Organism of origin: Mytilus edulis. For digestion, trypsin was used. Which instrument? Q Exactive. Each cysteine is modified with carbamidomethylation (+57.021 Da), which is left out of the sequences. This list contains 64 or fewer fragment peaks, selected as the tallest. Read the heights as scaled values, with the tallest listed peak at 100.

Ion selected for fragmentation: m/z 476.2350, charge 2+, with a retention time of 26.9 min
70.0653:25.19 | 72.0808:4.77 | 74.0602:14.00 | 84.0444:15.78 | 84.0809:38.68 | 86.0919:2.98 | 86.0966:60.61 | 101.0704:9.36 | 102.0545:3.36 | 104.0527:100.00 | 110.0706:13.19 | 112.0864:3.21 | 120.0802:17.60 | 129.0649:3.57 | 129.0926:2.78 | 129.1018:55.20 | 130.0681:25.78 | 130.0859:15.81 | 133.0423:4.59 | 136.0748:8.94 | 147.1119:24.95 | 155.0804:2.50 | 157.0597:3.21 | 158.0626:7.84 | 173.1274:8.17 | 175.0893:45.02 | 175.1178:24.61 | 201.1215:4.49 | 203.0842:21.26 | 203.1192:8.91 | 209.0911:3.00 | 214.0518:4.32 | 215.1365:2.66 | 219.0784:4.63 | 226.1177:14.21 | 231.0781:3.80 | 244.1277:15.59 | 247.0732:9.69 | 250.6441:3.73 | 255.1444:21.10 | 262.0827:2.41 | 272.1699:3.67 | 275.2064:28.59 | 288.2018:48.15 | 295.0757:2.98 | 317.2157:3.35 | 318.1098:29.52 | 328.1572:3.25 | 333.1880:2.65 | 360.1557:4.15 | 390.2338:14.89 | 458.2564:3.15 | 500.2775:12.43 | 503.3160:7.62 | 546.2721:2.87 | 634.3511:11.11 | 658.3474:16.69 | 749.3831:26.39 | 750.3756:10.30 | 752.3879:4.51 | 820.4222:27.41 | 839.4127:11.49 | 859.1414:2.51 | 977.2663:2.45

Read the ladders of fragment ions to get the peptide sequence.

Neutral precursor mass: 950.455 Da, from m/z 476.2350 at charge 2+.

y-ion series, C-terminus onward, starting at 19.018 (water plus a proton):
y1 147.1119: +128.0941 = K
y2 275.2064: +128.0945 = K
y3 390.2338: +115.0274 = D
y4 503.3160: +113.0822 = L/I
y5 634.3511: +131.0351 = M
y6 749.3831: +115.0320 = D
y7 820.4222: +71.0391 = A
From the final y ion to the whole peptide (MH+): 131.04 = M

Beginning at a proton (1.007), read the b ions from the N-terminus:
b2 203.0842: +202.0769 = maybe A + M, or D + S, or T + T; order not shown
b3 318.1098: +115.0256 = D

Sequence matched: MADMIDKK (theoretical mass 950.457 Da). The ladders do not distinguish L from I.

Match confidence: 0.99
Labelled peaks: imm(K-NH3) = 84.0809 | imm(L/I) = 86.0966 | imm(M) = 104.0527 | y1-H2O = 129.1018 | y1-NH3 = 130.0859 | y1 = 147.1119 | a2 = 175.0893 | b2 = 203.0842 | internal DM-CO = 219.0784 | internal DK = 244.1277 | internal DM = 247.0732 | y2 = 275.2064 | b3 = 318.1098 | internal DMI = 360.1557 | y3 = 390.2338 | y4 = 503.3160 | y5 = 634.3511 | y6 = 749.3831 | y7 = 820.4222